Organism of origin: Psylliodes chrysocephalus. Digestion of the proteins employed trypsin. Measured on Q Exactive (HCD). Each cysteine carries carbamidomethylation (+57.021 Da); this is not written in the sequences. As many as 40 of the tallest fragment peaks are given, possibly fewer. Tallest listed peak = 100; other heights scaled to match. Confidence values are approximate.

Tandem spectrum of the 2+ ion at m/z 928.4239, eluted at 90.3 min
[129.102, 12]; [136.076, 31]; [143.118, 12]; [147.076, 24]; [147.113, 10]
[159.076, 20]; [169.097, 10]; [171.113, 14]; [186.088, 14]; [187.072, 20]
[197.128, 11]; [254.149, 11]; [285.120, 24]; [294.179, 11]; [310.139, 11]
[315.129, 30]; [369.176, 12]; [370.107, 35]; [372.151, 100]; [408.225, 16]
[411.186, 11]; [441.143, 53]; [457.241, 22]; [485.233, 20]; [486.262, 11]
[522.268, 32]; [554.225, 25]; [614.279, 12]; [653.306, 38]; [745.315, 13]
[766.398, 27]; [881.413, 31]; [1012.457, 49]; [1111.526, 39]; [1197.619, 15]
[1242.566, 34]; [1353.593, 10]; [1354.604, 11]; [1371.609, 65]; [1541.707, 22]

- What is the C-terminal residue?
  K, lysine.

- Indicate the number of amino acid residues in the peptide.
  16 residues.

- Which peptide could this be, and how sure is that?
  DAQGIEMVMDIMNNFK
Match probability: 99%

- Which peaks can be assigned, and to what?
    372.151 b4
  1371.609 y11
  1012.457 y8
  1111.526 y9
  653.306 y5
  1242.566 y10
  522.268 y4
  881.413 y7
  315.129 b3
  766.398 y6
  1541.707 y13
  457.241 a5
  485.233 b5
  187.072 b2
  159.076 a2
  408.225 y3
  186.088 internal QG
  171.113 internal GI
  745.315 b7
  143.118 internal GI-CO
  614.279 b6
  129.102 y1-H2O
  1354.604 y11-NH3
  294.179 y2
  1353.593 y11-H2O
  147.113 y1

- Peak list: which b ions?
  b2, b3, b4, b5, b6 and b7.